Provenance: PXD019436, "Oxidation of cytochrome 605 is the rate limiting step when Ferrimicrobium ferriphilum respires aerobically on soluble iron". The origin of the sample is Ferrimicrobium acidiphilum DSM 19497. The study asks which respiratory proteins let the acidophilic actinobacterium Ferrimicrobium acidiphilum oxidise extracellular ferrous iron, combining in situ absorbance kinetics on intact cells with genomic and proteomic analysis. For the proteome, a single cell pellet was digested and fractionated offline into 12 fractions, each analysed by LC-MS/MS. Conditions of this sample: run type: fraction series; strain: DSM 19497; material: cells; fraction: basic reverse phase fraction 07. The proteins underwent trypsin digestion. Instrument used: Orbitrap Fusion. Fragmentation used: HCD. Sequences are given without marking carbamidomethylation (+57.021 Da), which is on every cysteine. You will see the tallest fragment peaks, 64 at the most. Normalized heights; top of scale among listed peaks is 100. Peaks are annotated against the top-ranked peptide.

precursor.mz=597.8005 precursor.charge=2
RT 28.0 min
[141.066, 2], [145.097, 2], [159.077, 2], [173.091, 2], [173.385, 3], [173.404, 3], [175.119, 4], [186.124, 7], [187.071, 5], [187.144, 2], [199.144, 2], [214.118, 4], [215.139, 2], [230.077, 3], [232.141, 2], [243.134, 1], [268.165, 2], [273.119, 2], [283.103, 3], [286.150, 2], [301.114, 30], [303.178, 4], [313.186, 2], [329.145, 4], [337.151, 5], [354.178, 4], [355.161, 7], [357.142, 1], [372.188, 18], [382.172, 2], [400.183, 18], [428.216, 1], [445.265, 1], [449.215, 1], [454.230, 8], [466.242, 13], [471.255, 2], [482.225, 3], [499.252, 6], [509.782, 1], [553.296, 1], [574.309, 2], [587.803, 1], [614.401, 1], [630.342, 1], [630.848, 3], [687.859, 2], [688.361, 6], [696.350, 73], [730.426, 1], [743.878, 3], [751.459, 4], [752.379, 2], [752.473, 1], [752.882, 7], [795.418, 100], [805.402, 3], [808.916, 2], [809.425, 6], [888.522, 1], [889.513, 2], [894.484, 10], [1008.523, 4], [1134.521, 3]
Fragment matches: 175.119 (y1+ +R) | 232.141 (y2+ +G) | 303.178 (y3+ +A) | 466.242 (y4+ +Y) | 696.350 (y6+ +VM) | 795.418 (y7+ +V) | 894.484 (y8+ +V) | 1008.523 (y9+ +N) | 187.071 (b2+ +AD) | 301.114 (b3+ +N) | 400.183 (b4+ +V) | 499.252 (b5+ +V) | 286.150 (y3-NH3+) | 449.215 (y4-NH3+) | 283.103 (b3-H2O+) | 382.172 (b4-H2O+) | 482.225 (b5-NH3+) | 159.077 (a2+) | 273.119 (a3+) | 372.188 (a4+) | 471.255 (a5+) | 186.124 (internal NV-CO) | 199.144 (internal VV) | 214.118 (internal NV) | 230.077 (internal DN) | 313.186 (internal NVV) | 329.145 (internal DNV) | 428.216 (internal DNVV)
Peptide matches:
  ADNVVVMYAGR, 0.99
Modified residues: none
Elemental formula: C51H83N15O16S
Calculated mass: 1193.5863 Da
Mass error: +0.1 ppm
Explained intensity: 77%
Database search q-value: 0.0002